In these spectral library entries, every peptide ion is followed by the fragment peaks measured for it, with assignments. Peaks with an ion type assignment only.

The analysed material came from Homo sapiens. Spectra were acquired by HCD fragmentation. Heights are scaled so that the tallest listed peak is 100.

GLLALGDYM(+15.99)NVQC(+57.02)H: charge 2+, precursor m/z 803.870
(101.071,14%) "immonium Q"
(110.071,37%) "immonium H"
(136.076,63%) "immonium Y"
(143.118,41%) "a2"
(156.077,26%) "y1"
(157.133,26%) "internal LA-28"
(171.113,53%) "b2"
(185.128,47%) "internal LA"
(242.150,10%) "internal ALG"
(284.197,100%) "b3"
(316.107,29%) "y2"
(327.238,25%) "a4"
(355.234,78%) "b4"
(427.140,12%) "y3-17"
(444.167,20%) "y3"
(967.369,13%) "y7"
(1075.422,39%) "y9-64"
(1139.421,71%) "y9"
(1252.503,38%) "y10"
Est. probability: 99%

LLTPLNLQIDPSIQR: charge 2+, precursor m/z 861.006
(175.119,5%) "y1"
(183.150,10%) "internal PL-28"
(199.181,13%) "a2"
(211.145,6%) "internal PL"
(215.139,3%) "internal LT"
(227.176,19%) "b2"
(228.135,3%) "internal LN"
(294.182,3%) "internal LTP-18"
(303.178,5%) "y2"
(312.192,3%) "internal LTP"
(325.188,18%) "internal PLN"
(328.224,5%) "b3"
(426.235,4%) "internal TPLN"
(438.272,8%) "internal PLNL"
(566.332,7%) "internal PLNLQ"
(583.319,3%) "y5-17"
(600.347,100%) "y5"
(635.378,3%) "b6-17"
(679.414,3%) "internal PLNLQI"
(688.882,4%) "y12-17(2+)"
(697.395,17%) "y12(2+)"
(715.374,18%) "y6"
(738.914,3%) "y13-18(2+)"
(739.409,3%) "y13-17(2+)"
(747.918,6%) "y13(2+)"
(828.458,22%) "y7"
(939.492,4%) "y8-17"
(956.517,35%) "y8"
(1069.602,20%) "y9"
(1183.646,27%) "y10"
(1296.734,7%) "y11"
(1393.784,27%) "y12"
(1494.832,4%) "y13"
Est. probability: 99%